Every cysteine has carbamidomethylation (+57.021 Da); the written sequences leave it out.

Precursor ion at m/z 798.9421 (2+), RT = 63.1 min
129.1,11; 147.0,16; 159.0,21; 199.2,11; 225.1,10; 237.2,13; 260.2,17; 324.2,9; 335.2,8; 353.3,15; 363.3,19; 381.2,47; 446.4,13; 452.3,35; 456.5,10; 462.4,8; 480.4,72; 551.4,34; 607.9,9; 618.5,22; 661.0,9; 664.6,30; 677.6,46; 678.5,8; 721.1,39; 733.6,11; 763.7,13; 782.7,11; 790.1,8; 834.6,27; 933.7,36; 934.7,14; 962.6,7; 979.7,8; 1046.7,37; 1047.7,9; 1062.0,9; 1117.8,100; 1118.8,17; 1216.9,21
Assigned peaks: 446.4 is y3 +WLK, 618.5 is y5 +AT, 733.6 is y6 +D, 834.6 is y7 +T, 933.7 is y8 +V, 1046.7 is y9 +L, 1117.8 is y10 +A, 1216.9 is y11 +V, 677.6 is y12²⁺ +H, 721.1 is y13²⁺ +S, 381.2 is b4, 480.4 is b5 +V, 551.4 is b6 +A, 664.6 is b7 +L, 763.7 is b8 +V, 979.7 is b10 +TD, 363.3 is b4-H2O, 462.4 is b5-H2O, 962.6 is b10-NH3, 353.3 is a4, 790.1 is precursor-H2O²⁺, 934.7 is y8 isotope, 1047.7 is y9 isotope, 1118.8 is y10 isotope
Sequence: GVSHVALVTDATWLK
Probability: 99%
Precursor mass error: +1.6 ppm
Matched intensity: 76%
Bonds covered: 10 of 14
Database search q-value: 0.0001

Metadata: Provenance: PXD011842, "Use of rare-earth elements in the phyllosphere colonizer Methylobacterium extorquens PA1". The material is from Methylorubrum extorquens PA1. Sample details: strain: PA1; material: bacterial cells. Protease for the digest: trypsin. Fragmentation was carried out by HCD, with Orbitrap Fusion as the instrument. MS2 resolution: low (0.5 m/z tolerance).